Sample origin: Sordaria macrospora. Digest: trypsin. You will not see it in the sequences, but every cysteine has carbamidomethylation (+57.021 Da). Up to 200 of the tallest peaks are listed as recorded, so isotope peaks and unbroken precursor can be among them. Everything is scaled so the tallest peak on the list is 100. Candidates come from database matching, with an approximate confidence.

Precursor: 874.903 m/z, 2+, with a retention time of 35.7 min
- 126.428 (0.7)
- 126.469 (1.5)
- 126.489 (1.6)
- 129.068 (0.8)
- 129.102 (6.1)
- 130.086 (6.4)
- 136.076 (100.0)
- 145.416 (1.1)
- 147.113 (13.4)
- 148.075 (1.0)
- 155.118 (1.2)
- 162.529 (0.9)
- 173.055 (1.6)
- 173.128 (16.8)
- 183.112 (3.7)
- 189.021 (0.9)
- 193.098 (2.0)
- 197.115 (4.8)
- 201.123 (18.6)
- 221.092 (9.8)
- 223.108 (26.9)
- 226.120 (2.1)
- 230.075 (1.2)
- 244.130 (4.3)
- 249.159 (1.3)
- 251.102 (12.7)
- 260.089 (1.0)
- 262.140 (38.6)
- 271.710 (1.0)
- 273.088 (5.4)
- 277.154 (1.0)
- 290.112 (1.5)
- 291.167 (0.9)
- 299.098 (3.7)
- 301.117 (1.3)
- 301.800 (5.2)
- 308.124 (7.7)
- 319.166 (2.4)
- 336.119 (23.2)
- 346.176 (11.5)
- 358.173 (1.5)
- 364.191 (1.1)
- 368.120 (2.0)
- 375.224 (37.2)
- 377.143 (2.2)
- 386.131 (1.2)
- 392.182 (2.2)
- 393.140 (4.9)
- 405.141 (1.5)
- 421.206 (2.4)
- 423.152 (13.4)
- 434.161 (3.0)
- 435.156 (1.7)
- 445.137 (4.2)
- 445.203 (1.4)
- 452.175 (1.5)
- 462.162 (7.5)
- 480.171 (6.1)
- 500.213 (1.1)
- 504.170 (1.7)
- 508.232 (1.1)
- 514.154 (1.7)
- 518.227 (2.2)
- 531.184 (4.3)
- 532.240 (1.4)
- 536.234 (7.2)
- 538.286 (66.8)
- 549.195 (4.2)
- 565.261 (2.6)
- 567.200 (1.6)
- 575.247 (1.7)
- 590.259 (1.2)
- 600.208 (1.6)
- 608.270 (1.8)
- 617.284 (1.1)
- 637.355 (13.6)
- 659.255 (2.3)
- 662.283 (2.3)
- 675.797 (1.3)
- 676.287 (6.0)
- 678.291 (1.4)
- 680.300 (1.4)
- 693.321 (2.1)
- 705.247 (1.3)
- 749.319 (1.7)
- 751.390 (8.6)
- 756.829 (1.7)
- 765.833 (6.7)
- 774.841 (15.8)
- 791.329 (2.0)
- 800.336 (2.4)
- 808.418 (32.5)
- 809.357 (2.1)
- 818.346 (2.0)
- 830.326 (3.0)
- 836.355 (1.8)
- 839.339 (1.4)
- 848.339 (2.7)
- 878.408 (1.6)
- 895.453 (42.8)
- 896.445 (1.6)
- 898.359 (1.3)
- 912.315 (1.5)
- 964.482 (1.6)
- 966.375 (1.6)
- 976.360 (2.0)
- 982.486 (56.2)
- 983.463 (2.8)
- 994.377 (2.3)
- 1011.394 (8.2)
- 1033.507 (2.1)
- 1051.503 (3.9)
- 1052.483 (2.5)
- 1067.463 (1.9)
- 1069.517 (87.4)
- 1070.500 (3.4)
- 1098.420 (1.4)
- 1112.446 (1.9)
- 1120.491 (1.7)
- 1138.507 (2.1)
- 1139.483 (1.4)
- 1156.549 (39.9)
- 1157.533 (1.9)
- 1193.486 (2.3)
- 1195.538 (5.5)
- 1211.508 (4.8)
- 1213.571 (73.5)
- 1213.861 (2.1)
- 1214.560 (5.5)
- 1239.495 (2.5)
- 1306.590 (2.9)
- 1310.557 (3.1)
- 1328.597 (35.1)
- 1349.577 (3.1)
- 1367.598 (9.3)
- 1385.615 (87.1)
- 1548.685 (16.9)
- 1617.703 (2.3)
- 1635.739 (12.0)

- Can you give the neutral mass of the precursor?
  M = (m/z − 1.00728) × 2 = 1747.791 Da.

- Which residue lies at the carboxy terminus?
  K, that is, lysine.

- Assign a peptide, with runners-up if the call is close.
  1. ISYGDGSSSSGNVYLDK [99%]

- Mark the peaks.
  136.08: immonium Y, 1069.52: y10, 1385.62: y14, 1213.57: y12, 538.29: y4, 982.49: y9, 895.45: y8, 1156.55: y11, 262.14: y2, 375.22: y3, 1328.60: y13, 808.42: y7, 223.11: SY-28 internal, 336.12: YGD internal, 201.12: b2, 1548.69: y15, 173.13: a2, 774.84: y15^2, 637.36: y5, 147.11: y1, 423.15: SYGD internal, 251.10: SY internal, 346.18: b3-18, 221.09: YG internal, 1367.60: y14-18, 751.39: y6, 308.12: SYG internal, 536.23: b5, 765.83: y15-18^2, 130.09: y1-17, 129.10: y1-18, 393.14: YGDG internal, 1211.51: b13, 244.13: y2-18, 1051.50: y10-18, 183.11: b2-18, 1052.48: y10-17, 421.21: b4, 662.28: b7-18, 1617.70: y16-18, 518.23: b5-18, 392.18: YLD internal, 809.36: y16-18^2, 693.32: y14^2, 193.10: YG-28 internal, 1112.45: b12, 749.32: b8-18, 575.25: b6-18, 964.48: y9-18, 173.06: GD internal, 358.17: SGNV internal, 290.11: SYG-18 internal, 249.16: YL-28 internal, 230.08: GDG internal, 364.19: b3, 277.15: YL internal, 260.09: DGS internal

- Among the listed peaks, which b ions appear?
  b2, b3, b4, b5, b12 and b13.

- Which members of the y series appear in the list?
  y1, y2, y3, y4, y5, y6, y7, y8, y9, y10, y11, y12, y13, y14 and y15.

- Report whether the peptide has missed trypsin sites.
  No, none.

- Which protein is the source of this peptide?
  Peptidase A1 domain-containing protein (SMACR_04949, A0A8S9A7X9), residues 190 to 206.